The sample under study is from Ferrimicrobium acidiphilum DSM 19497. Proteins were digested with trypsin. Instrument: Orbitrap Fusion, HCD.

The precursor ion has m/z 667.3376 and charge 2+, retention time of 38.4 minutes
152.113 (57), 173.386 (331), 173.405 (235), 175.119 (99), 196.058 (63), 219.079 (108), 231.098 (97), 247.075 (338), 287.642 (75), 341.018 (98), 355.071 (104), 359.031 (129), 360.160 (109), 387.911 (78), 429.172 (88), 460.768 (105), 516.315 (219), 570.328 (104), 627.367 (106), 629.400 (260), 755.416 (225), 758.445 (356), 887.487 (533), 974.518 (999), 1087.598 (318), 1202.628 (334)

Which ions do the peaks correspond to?
- y1, 175.119
- y4, 516.315
- y5, 629.400
- y6, 758.445
- y7, 887.487
- y8, 974.518
- y9, 1087.598
- y10, 1202.628
- b2, 247.075
- b3, 360.160
- a2, 219.079

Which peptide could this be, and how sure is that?
MN[Deamidated]LSEELEVIR
Certainty: 99%